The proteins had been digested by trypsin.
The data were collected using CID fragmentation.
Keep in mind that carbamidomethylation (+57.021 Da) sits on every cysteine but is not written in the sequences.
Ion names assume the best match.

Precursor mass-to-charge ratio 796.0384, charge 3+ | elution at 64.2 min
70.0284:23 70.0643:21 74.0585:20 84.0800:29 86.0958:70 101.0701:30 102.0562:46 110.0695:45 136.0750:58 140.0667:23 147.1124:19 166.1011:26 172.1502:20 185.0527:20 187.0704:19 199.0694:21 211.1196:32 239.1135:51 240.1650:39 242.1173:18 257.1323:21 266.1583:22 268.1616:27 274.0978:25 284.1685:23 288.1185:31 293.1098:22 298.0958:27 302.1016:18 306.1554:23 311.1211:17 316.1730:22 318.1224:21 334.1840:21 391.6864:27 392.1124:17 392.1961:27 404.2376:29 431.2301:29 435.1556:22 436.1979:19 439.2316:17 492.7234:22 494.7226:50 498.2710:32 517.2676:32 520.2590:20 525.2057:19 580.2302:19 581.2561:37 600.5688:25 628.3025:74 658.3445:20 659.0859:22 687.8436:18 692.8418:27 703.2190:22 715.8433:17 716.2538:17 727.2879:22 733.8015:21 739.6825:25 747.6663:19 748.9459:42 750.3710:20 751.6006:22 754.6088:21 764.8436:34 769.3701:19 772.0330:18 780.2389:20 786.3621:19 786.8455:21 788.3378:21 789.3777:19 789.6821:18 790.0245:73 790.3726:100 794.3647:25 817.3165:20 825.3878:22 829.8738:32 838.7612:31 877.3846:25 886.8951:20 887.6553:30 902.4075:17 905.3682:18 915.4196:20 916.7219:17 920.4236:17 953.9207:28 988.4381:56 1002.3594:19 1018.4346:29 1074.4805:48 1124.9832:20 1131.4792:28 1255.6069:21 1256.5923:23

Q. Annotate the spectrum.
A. 147.1124 = y1 +K, 74.0585 = y1^2, 284.1685 = y2 +H, 581.2561 = y4 +HC, 825.3878 = y6 +LM, 988.4381 = y7 +Y, 494.7226 = y7^2, 1255.6069 = y10 +PGI, 692.8418 = y11^2 +E, 1074.4805 = y18^2, 239.1135 = b2 +HT, 628.3025 = b5 +IEF, 915.4196 = b8 +TAD, 1131.4792 = b10 +SE, 266.1583 = y2-18, 334.1840 = b3-18, 391.6864 = b7-18^2, 492.7234 = b9-18^2, 211.1196 = a2, 790.0245 = precursor-18^3, 790.3726 = precursor-17^3, 268.1616 = internal-PGI, 288.1185 = internal-TAD, 70.0643 = imm. P, 84.0800 = imm. K-17, 86.0958 = imm. L/I, 110.0695 = imm. H, 136.0750 = imm. Y

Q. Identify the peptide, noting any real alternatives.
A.
- HTIEFTADSEPGIYLMHCHK (confidence 99%)

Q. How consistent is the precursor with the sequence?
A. Theoretical m/z 796.0367; mass error +2.2 ppm.

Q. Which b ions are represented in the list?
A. b2, b5, b8 and b10.